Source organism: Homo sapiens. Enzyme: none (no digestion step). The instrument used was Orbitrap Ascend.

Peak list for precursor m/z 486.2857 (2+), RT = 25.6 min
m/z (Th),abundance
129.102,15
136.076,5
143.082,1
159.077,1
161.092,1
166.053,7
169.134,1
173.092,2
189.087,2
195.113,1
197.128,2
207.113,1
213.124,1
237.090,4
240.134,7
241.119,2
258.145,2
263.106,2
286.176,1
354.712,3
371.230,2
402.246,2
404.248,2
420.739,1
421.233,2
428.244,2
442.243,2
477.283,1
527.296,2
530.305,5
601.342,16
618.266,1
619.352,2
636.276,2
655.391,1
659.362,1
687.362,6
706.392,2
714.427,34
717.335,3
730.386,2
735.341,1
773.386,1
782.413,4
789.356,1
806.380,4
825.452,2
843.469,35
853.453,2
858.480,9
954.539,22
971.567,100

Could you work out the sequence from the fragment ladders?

With m/z 486.2857 and charge 2+, the precursor has a neutral mass of 970.557 Da.

y series read C-terminus first; origin at water plus a proton (19.018):
y ion 402.246: +383.228 = an unread stretch
y ion 530.305: +128.059 = Q
y ion 601.342: +71.037 = A
y ion 714.427: +113.085 = L/I
y ion 843.469: +129.042 = E
MH+ minus the last y ion: 128.10 = K

b ions read from the N-terminal end; the starting point is a proton (1.007):
b2 258.145: +257.138 = a gap that may be E + K, or R + T (this step gives no order)
b3 371.230: +113.085 = L/I

What the steps support is KELAQ<383.228>; they leave the rest open. Each L may be isoleucine.

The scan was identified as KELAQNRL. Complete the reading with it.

383.228 Da is NRL, whose residues add up to 383.228.
Peptide mass: 970.556 Da (calculated).

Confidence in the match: very strong
Matched peaks: 971.57 -> precursor | 843.47 -> y7 | 714.43 -> y6 | 601.34 -> y5 | 240.13 -> b2-H2O | 530.31 -> y4 | 258.15 -> b2 | 402.25 -> y3 | 241.12 -> b2-NH3 | 825.45 -> y7-H2O | 371.23 -> b3 | 420.74 -> b7(2+) | 477.28 -> precursor-H2O(2+) | 213.12 -> b4-NH3(2+)